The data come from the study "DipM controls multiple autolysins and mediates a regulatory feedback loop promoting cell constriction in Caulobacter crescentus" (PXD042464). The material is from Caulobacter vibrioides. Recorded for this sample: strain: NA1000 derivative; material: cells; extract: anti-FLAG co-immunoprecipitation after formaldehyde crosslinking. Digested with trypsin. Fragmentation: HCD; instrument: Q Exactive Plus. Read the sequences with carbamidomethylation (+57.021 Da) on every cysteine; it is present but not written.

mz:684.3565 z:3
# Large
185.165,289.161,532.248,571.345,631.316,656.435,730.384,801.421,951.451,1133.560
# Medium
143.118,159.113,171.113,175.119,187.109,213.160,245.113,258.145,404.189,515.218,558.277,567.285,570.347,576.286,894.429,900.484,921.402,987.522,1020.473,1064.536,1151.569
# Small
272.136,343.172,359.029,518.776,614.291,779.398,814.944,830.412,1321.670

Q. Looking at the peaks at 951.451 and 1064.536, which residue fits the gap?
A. Gap: 113.085 | Match: leucine or isoleucine (L/I) | Residue mass: 113.084

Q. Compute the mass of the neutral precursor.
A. That works out to 2050.048 Da: (m/z − 1.00728) × 3.

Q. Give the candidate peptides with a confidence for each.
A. IVTEHQADGISVAVVQDNR (confidence 99%)

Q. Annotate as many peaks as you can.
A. internal GI-CO (143.118); internal SV-CO (159.113); internal GI (171.113); y1 (175.119); a2 (185.165); internal SV (187.109); b2 (213.160); internal GIS (258.145); y2-NH3 (272.136); y2 (289.161); y3 (404.189); y4-NH3 (515.218); y4 (532.248); b11-H2O^2 (567.285); b11^2 (576.286); y5-NH3 (614.291); y5 (631.316); y6 (730.384); b7 (779.398); y7 (801.421); b8 (894.429); y8 (900.484); b9 (951.451); y9 (987.522); b10 (1064.536); b11-H2O (1133.560); b11 (1151.569); b13 (1321.670)

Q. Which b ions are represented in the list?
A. b2, b7, b8, b9, b10, b11 and b13.